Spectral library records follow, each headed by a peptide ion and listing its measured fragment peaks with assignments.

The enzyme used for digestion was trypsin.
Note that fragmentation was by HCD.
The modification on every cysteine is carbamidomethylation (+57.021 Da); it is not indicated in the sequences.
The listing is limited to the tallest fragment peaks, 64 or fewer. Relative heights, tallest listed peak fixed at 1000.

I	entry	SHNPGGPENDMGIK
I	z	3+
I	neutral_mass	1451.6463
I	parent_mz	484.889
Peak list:
110.07 | 572 "imm(H)" / 120.08 | 191 / 129.10 | 389 "y1-H2O" / 130.09 | 203 "y1-NH3" / 136.08 | 267 / 147.11 | 309 "y1" /
155.08 | 120 / 166.06 | 319 / 169.13 | 85 / 173.13 | 72 / 175.12 | 157 / 181.06 | 123 /
190.05 | 71 / 197.13 | 75 / 199.11 | 78 / 199.18 | 85 / 204.13 | 69 / 212.10 | 76 /
223.11 | 667 / 225.10 | 271 "b2" / 227.10 | 101 / 228.11 | 112 / 231.06 | 136 / 244.17 | 142 /
251.10 | 99 / 262.09 | 125 / 273.13 | 341 / 284.10 | 350 / 294.18 | 73 / 295.18 | 73 /
301.13 | 950 / 313.17 | 89 / 318.14 | 142 / 339.14 | 195 "b3" / 344.14 | 180 / 351.20 | 138 /
369.72 | 110 / 383.22 | 210 / 403.20 | 89 / 419.23 | 95 / 420.23 | 242 / 428.19 | 69 /
437.22 | 135 / 448.26 | 81 "y4" / 452.22 | 99 "y8²⁺" / 465.22 | 88 / 475.74 | 87 / 476.23 | 70 /
494.24 | 83 / 512.26 | 542 / 550.23 | 269 "b6" / 625.34 | 616 / 635.34 | 176 / 668.34 | 1000 /
677.33 | 216 "y6" / 687.42 | 82 / 706.37 | 93 / 707.37 | 110 / 717.38 | 291 / 736.33 | 77 /
738.43 | 77 / 788.36 | 105 "y7-H2O" / 806.37 | 128 "y7" / 855.37 | 88
Reliability: high

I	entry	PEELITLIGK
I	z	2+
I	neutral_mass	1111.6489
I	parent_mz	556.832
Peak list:
101.07 | 244 / 102.06 | 112 "imm(E)" / 110.07 | 374 / 120.08 | 1000 / 129.10 | 408 "y1-H2O" / 130.09 | 170 "y1-NH3" /
136.08 | 225 / 143.08 | 82 / 143.12 | 129 / 147.11 | 300 "y1" / 157.13 | 108 / 159.09 | 92 /
166.09 | 96 / 173.13 | 103 / 175.12 | 197 / 183.11 | 77 / 187.14 | 265 / 189.09 | 74 /
191.12 | 66 / 197.13 | 130 / 199.11 | 310 "a2" / 199.18 | 144 / 201.12 | 191 / 204.13 | 274 "y2" /
215.14 | 153 / 219.15 | 76 / 226.12 | 71 / 227.10 | 296 "b2" / 227.18 | 71 / 229.12 | 104 /
233.17 | 91 / 243.13 | 122 / 244.17 | 67 / 249.13 | 71 / 277.12 | 87 / 296.20 | 70 /
303.31 | 97 / 311.21 | 80 / 312.16 | 77 / 313.19 | 71 / 317.22 | 144 "y3" / 326.17 | 67 /
356.15 | 164 "b3" / 425.24 | 99 / 430.31 | 71 "y4" / 469.23 | 107 "b4" / 488.24 | 68 / 498.26 | 69 /
531.35 | 82 "y5" / 644.43 | 71 "y6" / 677.33 | 66 / 682.29 | 80 / 739.36 | 76 / 767.35 | 87 /
773.42 | 74 / 836.44 | 67 / 884.41 | 75 / 885.42 | 91 / 886.56 | 172 "y8" / 891.58 | 85 /
928.48 | 97 / 955.55 | 87 / 984.51 | 166 / 1015.60 | 176 "y9"
Reliability: high

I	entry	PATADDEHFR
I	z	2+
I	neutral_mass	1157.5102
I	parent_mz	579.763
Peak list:
110.07 | 1000 "imm(H)" / 113.78 | 118 / 116.58 | 109 / 118.87 | 151 / 126.44 | 111 / 129.10 | 284 /
130.07 | 112 / 141.10 | 249 "a2" / 147.11 | 390 / 153.08 | 269 / 169.10 | 184 "b2" / 175.12 | 263 "y1" /
181.07 | 268 / 226.78 | 129 / 237.09 | 102 / 251.15 | 249 / 270.14 | 139 "b3" / 273.13 | 152 /
301.13 | 137 / 302.13 | 143 / 303.32 | 207 / 349.12 | 130 / 463.59 | 133 / 524.78 | 117 /
557.75 | 316 / 558.25 | 333 / 563.90 | 128 / 571.24 | 167 "b6" / 660.25 | 141 / 772.32 | 130 /
792.35 | 207 / 818.34 | 194 "y6" / 857.41 | 226 / 889.38 | 207 "y7" / 977.44 | 213 / 978.41 | 155 /
990.43 | 331 "y8" / 1061.47 | 197 "y9"
Reliability: high

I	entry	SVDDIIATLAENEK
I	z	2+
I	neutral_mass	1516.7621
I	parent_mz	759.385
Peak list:
120.08 | 596 / 129.10 | 224 "y1-H2O" / 136.08 | 408 / 147.11 | 264 "y1" / 159.11 | 872 "a2" / 175.12 | 242 /
183.15 | 328 / 187.11 | 662 "b2" / 187.14 | 153 / 211.14 | 122 / 215.14 | 185 / 229.12 | 121 /
233.17 | 127 / 241.13 | 215 / 243.13 | 186 / 258.16 | 157 / 260.20 | 367 / 261.16 | 126 /
336.68 | 390 / 344.15 | 193 "internal DDI" / 359.24 | 277 / 370.18 | 279 / 390.20 | 236 "y3" / 399.15 | 187 "b4-H2O" /
413.17 | 174 / 417.16 | 592 "b4" / 476.26 | 118 / 485.27 | 131 / 499.22 | 206 / 500.22 | 390 /
502.25 | 251 "a5" / 512.24 | 216 "b5-H2O" / 519.24 | 219 "y4" / 525.32 | 205 / 530.24 | 243 "b5" / 558.79 | 126 /
580.36 | 125 / 588.31 | 315 / 590.28 | 435 "y5" / 642.36 | 229 / 672.35 | 842 / 701.40 | 366 /
703.37 | 262 "y6" / 789.42 | 121 / 804.41 | 492 "y7" / 830.43 | 259 / 857.44 | 120 "y8-H2O" / 870.50 | 163 /
875.45 | 1000 "y8" / 882.49 | 138 / 927.46 | 152 / 944.48 | 722 / 970.52 | 209 "y9-H2O" / 988.53 | 889 "y9" /
1017.56 | 160 / 1057.56 | 315 / 1101.62 | 147 "y10" / 1141.58 | 130 / 1158.61 | 196 / 1217.63 | 122 /
1305.68 | 141 / 1331.66 | 325 "y12" / 1392.69 | 228 / 1393.71 | 124
Reliability: high